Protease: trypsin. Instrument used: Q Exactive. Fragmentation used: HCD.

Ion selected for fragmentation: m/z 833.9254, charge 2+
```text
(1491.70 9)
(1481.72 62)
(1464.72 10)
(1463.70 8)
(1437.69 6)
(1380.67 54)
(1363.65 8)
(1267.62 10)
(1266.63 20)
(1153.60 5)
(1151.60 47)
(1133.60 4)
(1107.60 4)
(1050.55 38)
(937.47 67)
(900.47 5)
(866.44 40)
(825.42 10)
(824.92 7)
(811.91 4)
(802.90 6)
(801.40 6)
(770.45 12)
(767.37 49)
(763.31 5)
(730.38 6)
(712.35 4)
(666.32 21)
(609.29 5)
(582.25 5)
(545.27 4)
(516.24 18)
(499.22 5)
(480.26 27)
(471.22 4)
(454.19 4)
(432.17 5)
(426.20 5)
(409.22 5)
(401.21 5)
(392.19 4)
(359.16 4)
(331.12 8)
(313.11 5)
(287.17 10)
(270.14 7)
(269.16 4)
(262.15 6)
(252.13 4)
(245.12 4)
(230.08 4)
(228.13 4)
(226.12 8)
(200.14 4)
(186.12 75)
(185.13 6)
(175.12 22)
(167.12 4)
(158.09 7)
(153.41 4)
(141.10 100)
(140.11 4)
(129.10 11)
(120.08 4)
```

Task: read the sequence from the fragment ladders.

Since the precursor at m/z 833.9254 has charge 2+, its neutral mass is 1665.836 Da.

With water plus a proton (19.018) as the starting point, the y ladder from the C-terminus reads:
y1 175.12: +156.10 = R
y2 262.15: +87.03 = S
y3 409.22: +147.07 = F
y4 480.26: +71.04 = A
y5 609.29: +129.03 = E
y6 666.32: +57.03 = G
y7 767.37: +101.05 = T
y8 866.44: +99.07 = V
y9 937.47: +71.03 = A
y10 1050.55: +113.08 = L/I
y11 1151.60: +101.05 = T
y12 1266.63: +115.03 = D
y13 1380.67: +114.04 = N
y14 1481.72: +101.05 = T
Subtracting the last y ion from MH+: 185.12 = K with the terminal +57.02

Stepping through the b ions from the N-terminus, beginning from a proton (1.007):
b1 186.12: +185.11 = K with the terminal +57.02
b2 287.17: +101.05 = T
b3 401.21: +114.04 = N
b4 516.24: +115.03 = D
b6 730.38: +214.14 = a gap that may be L/I + T (this step gives no order)
b7 801.40: +71.02 = A
b8 900.47: +99.07 = V

Matched to (+57.02)-KTNDTLAVTGEAFSR, 1665.832 Da calc. These steps cannot tell L from I.

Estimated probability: 90%
Fragment annotation:
F immonium 120.08
y1-NH3+ 158.09
y1+ 175.12
int LA 185.13
b1+ 186.12
int ND 230.08
y2-NH3+ 245.12
y2+ 262.15
b2-H2O+ 269.16
b2-NH3+ 270.14
b2+ 287.17
int TND-H2O 313.11
int TND 331.12
int TGEA 359.16
y3-NH3+ 392.19
b3+ 401.21
y3+ 409.22
int TNDT 432.17
y4+ 480.26
b4-NH3+ 499.22
b4+ 516.24
y5+ 609.29
y6+ 666.32
b6-H2O+ 712.35
b6+ 730.38
y7+ 767.37
b7+ 801.40
precursor-H2O++ 824.92
precursor-NH3++ 825.42
y8+ 866.44
b8+ 900.47
y9+ 937.47
y10+ 1050.55
y11-H2O+ 1133.60
y11+ 1151.60
y12+ 1266.63
y13-NH3+ 1363.65
y13+ 1380.67
y14-H2O+ 1463.70
y14+ 1481.72